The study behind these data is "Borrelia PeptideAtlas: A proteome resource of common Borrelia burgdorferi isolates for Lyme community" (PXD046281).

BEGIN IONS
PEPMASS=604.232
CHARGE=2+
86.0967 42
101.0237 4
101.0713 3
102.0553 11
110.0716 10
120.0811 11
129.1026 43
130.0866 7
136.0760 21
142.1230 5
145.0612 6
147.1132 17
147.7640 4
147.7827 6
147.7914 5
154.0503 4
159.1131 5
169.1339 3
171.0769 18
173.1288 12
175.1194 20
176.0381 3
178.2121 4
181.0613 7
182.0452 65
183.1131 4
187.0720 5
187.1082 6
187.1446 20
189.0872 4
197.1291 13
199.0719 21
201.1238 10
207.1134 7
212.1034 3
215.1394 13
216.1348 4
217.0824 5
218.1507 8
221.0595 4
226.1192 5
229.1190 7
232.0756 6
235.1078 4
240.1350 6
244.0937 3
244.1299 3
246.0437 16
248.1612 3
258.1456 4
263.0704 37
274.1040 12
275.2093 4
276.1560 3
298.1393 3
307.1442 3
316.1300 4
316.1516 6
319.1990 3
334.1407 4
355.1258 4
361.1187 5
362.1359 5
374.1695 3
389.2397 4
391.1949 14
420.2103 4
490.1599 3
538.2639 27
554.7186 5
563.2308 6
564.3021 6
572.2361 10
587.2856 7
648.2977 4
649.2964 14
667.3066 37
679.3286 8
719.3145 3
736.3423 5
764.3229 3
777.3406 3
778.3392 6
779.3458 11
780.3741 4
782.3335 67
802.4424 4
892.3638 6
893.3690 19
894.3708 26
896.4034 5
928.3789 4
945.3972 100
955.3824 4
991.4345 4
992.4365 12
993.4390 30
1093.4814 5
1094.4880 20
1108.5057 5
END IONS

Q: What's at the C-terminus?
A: It is arginine (R).

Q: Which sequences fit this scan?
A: DM[Oxidation]YDEFSER
Conf.: 99%

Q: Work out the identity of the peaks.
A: 102.0553 -> imm E; 120.0811 -> imm F; 136.0760 -> imm Y; 175.1194 -> y1; 199.0719 -> b2-64; 263.0704 -> b2; 362.1359 -> b3-64; 374.1695 -> y3-17; 391.1949 -> y3; 538.2639 -> y4; 572.2361 -> prec-64^2; 649.2964 -> y5-18; 667.3066 -> y5; 764.3229 -> y6-18; 782.3335 -> y6; 928.3789 -> y7-17; 945.3972 -> y7

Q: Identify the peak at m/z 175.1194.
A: The ion y1 gives the peak at m/z 175.1194; it corresponds to the last residue (R), charge 1+.

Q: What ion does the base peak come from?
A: m/z 945.3972 is labelled y7, which refers to the last 7 residues (YDEFSER), charge 1+.

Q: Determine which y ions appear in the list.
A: y1, y3, y4, y5, y6 and y7.

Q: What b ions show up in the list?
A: b2.